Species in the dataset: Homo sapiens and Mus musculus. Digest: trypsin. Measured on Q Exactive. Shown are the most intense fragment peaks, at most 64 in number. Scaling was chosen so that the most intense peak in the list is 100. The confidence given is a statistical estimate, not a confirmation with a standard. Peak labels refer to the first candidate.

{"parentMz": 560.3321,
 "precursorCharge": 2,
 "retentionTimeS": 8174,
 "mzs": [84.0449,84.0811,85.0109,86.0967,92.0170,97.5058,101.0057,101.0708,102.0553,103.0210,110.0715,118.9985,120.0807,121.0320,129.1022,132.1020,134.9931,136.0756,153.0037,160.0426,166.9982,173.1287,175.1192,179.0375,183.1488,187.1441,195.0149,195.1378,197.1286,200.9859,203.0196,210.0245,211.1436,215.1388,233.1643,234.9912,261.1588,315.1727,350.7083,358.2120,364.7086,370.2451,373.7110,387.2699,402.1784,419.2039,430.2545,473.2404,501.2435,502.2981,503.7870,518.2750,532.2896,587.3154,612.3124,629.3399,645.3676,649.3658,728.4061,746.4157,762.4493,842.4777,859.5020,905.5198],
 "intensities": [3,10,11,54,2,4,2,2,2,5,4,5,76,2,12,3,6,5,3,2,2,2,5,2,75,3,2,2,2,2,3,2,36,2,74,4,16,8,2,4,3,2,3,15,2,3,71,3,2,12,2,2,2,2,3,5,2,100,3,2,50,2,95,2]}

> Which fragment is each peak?
y1 +L = 132.1020 | y3 +RV = 387.2699 | y4 +D = 502.2981 | y5 +F = 649.3658 | y6 +L = 762.4493 | y7 +P = 859.5020 | y7(2+) = 430.2545 | b2 +FL = 261.1588 | b3 +P = 358.2120 | y3-17 = 370.2451 | y7-17 = 842.4777 | a2 = 233.1643 | internal-LP-28 = 183.1488 | internal-LP = 211.1436 | internal-FDR = 419.2039 | internal-PLFD = 473.2404 | internal-FDRV = 518.2750 | internal-LFDR = 532.2896 | internal-PLFDR = 629.3399 | internal-PLFDRV = 728.4061 | imm. L/I = 86.0967 | imm. F = 120.0807

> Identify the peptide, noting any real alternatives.
1. FLPLFDRVL: 0.99

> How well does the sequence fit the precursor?
Calculated m/z 560.3317 implies an error of +0.7 ppm.